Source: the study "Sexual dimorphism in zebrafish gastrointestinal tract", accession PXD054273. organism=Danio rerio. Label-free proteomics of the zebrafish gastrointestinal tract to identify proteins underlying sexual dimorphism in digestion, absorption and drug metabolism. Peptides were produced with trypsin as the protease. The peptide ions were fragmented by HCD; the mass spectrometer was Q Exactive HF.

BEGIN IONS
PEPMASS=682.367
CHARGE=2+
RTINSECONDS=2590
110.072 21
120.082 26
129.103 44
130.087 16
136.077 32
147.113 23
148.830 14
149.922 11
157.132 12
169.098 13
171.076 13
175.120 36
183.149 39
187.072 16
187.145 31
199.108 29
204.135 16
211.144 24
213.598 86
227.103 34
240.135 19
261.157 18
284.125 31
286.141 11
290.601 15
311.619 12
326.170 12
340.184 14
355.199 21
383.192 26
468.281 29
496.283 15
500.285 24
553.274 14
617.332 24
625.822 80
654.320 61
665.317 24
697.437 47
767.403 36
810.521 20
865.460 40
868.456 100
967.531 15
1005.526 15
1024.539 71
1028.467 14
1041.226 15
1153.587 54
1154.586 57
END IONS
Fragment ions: 175.120: y1 +R, 553.274: y4 +YQS, 654.320: y5 +T, 767.403: y6 +I, 868.456: y7 +T, 967.531: y8 +V, 1024.539: y9 +G, 1153.587: y10 +E, 625.822: y11(2+) +P, 211.144: b2 +LP, 340.184: b3 +E, 496.283: b5 +GV, 183.149: a2, 468.281: a5, 187.072: EG internal, 199.108: PE-CO internal, 227.103: PE internal, 284.125: PEG internal, 286.141: EGV internal, 383.192: PEGV internal, 136.077: Imm-Y, 1154.586: y10 iso1
Candidate: LPEGVTITYQSR
How sure: almost certain
PTMs: none; Monoisotopic mass: 1362.7143 Da; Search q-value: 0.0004; Protein: Integrin beta (itgb1a, A0A8M6YW86); Measured neutral mass: 1362.719 Da